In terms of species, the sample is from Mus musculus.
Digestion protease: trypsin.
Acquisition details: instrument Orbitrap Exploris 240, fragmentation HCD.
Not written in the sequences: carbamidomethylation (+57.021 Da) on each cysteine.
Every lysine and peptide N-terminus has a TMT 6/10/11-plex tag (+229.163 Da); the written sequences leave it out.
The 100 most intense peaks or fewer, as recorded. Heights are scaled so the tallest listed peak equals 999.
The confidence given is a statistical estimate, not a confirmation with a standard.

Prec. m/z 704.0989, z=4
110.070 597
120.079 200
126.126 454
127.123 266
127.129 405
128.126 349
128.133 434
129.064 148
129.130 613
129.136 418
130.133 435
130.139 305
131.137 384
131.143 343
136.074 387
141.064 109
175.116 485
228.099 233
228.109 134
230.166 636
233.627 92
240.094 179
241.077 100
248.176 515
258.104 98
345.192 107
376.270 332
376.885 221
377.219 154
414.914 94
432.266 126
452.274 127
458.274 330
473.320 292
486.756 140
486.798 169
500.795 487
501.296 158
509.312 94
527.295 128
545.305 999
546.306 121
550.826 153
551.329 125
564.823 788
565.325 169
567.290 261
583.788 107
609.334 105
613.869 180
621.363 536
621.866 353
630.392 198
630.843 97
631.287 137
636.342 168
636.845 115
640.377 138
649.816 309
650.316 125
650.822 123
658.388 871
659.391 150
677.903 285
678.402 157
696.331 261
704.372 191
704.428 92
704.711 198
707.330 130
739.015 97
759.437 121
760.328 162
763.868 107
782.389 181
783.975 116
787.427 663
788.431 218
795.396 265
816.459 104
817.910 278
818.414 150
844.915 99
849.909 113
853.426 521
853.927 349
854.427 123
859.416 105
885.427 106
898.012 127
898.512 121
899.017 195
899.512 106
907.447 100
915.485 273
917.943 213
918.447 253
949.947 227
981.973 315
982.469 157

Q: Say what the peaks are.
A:
- 545.305: b3
- 658.388: b4
- 787.427: b5
- 230.166: tag ion
- 129.130: tag reporter
- 110.070: immonium H
- 853.426: y15-CH4SO++
- 175.116: y1
- 126.126: tag reporter
- 130.133: tag reporter
- 128.133: tag reporter
- 129.136: tag reporter
- 127.129: tag reporter
- 131.137: tag reporter
- 853.927: y15-CH4SO++ iso1
- 128.126: tag reporter
- 131.143: tag reporter
- 458.274: b2
- 130.139: tag reporter
- 817.910: y14-CH4SO++
- 915.485: b6
- 127.123: tag reporter
- 795.396: y7-CH4SO
- 696.331: y6-CH4SO
- 567.290: y5-CH4SO
- 918.447: y16-CH4SO++ iso1
- 949.947: y16++
- 788.431: b5 iso1
- 917.943: y16-CH4SO++
- 630.392: a4
- 760.328: y6
- 659.391: b4 iso1
- 818.414: y14-CH4SO++ iso1
- 640.377: b4-H2O
- 631.287: y5
- 527.295: b3-H2O
- 854.427: y15-CH4SO++ iso2
- 546.306: b3 iso1
- 759.437: a5
- 849.909: y14++
- 885.427: y15++

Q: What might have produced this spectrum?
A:
- VESLEQEAANERQQLVETHM(+15.99)AR, very high

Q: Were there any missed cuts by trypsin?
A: 1 left uncut: after R12.

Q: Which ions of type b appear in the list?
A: b2, b3, b4, b5 and b6.